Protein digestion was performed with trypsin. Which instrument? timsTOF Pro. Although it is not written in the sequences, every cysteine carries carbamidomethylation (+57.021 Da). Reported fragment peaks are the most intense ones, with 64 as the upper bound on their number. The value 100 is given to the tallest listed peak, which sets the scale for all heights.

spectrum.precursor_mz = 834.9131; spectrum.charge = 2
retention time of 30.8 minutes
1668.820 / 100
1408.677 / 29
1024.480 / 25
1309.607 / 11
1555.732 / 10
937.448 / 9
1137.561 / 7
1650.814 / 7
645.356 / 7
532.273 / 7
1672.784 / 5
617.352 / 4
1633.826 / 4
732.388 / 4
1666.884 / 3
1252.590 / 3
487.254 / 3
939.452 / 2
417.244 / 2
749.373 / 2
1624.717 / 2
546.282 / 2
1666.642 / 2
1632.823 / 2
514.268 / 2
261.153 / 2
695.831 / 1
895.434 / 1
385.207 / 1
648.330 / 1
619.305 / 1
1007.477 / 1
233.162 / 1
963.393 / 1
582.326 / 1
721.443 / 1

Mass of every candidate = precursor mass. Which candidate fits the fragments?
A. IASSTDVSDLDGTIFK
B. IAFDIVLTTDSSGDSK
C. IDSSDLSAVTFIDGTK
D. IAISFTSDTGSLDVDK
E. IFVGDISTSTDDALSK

The answer is E. Totals of matched b and y ions: 1 for A, 1 for B, 1 for C, 1 for D and 13 for E.

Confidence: confident, 99%
Labelled peaks:
ion	m/z
a(2)	233.162
internal VGDI	385.207
b(4)	417.244
b(5)-H2O	514.268
b(5)	532.273
b(6)	645.356
y(6)	648.330
y(14)-H2O^2+	695.831
b(7)	732.388
y(7)	749.373
y(9)	937.448
y(10)	1024.480
y(11)	1137.561
y(12)	1252.590
y(13)	1309.607
y(14)	1408.677
y(15)	1555.732
precursor	1668.820